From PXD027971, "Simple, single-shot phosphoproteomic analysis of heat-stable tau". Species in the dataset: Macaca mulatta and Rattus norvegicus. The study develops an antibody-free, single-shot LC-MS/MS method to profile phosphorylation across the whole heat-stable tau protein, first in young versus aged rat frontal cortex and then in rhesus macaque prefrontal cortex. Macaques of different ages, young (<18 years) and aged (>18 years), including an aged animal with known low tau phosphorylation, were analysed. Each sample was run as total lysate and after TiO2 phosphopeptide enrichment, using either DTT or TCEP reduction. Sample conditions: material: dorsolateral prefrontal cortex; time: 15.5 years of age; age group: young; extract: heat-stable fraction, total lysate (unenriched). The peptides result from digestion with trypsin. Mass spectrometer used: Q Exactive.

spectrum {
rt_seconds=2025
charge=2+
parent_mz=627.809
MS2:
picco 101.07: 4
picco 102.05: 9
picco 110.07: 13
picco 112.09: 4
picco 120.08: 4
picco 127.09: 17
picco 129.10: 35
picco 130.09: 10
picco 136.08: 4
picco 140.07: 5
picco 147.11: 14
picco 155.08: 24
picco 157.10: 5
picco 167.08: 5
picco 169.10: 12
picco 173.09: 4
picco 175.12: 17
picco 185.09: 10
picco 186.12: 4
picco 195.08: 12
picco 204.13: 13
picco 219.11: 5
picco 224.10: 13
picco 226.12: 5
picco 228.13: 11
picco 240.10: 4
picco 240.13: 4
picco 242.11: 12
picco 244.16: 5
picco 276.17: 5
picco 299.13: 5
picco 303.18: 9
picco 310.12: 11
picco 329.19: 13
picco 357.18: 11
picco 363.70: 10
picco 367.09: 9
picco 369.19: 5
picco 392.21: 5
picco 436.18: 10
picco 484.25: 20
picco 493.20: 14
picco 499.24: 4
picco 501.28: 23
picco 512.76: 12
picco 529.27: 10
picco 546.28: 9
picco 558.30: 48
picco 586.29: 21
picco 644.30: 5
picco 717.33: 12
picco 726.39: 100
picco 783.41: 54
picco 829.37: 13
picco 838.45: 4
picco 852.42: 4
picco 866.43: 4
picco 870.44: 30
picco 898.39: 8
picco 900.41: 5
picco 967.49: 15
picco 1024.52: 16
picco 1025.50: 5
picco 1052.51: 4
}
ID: ETGPSGPAGPTGAR (0.99)
Modified residues: none | Chemical formula: C51H83N17O20 | Matched intensity: 59% | Bonds covered: 9 of 13 | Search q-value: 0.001 | Peptide ends: one end was not made by the enzyme
Assigned peaks: 175.12 = y1, 303.18 = y3, 501.28 = y5, 558.30 = y6, 726.39 = y8, 363.70 = y8^2+, 783.41 = y9, 392.21 = y9^2+, 870.44 = y10, 967.49 = y11, 484.25 = y11^2+, 1024.52 = y12, 512.76 = y12^2+, 852.42 = y10-18, 102.05 = a1, 127.09 = int. GP-28, 155.08 = int. GP, 157.10 = int. PS-28, 167.08 = int. PS-18, 169.10 = int. PA, 185.09 = int. PS, 224.10 = int. GPS-18, 226.12 = int. GPA, 242.11 = int. GPS, 299.13 = int. GPSG, 112.09 = imm(R-17)